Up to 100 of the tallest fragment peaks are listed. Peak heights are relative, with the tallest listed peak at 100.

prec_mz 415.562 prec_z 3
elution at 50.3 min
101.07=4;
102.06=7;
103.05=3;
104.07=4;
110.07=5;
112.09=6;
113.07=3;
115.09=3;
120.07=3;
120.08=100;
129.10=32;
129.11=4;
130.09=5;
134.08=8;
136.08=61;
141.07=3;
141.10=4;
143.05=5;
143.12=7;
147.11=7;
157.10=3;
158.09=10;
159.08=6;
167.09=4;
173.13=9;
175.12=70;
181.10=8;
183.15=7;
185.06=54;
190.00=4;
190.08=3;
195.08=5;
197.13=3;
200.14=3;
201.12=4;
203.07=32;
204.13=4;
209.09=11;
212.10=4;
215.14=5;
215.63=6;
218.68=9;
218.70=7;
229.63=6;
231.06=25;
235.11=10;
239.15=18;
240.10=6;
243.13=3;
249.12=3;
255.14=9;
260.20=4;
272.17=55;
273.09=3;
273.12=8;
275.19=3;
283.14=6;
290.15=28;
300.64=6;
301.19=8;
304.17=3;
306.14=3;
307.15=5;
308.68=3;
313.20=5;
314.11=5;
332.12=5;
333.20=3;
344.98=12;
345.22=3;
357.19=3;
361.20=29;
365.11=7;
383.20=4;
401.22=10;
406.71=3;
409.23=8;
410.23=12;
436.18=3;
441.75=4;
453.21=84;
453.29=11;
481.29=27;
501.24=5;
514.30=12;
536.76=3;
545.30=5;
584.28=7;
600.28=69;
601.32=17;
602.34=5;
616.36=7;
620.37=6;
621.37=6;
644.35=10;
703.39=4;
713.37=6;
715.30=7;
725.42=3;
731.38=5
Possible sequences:
1. [+57.0215]-VRPAYSLEPR (weak)
Neutral mass: 1243.664 Da
Assigned peaks: 175.12 is y1; 272.17 is y2; 401.22 is y3; 514.30 is y4; 601.32 is y5; 157.10 is b1; 313.20 is b2; 481.29 is b4; 644.35 is b5; 731.38 is b6; 158.09 is y1-NH3; 255.14 is y2-NH3; 383.20 is y3-H2O; 713.37 is b6-H2O; 357.19 is b6-H2O++; 129.10 is a1; 453.29 is a4; 616.36 is a5; 703.39 is a6; 102.06 is imm(E); 112.09 is imm(R-NH3); 129.11 is imm(R); 136.08 is imm(Y)

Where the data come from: The sample originates from Homo sapiens. Experimental condition: material: CD4+ T helper cells (TH0 culture); treatment: UV crosslinking; extract: oligo-dT RNA interactome capture eluate, RNase treated. The protein sample was treated with trypsin for digestion. Note that the data were acquired on Q Exactive HF with HCD fragmentation.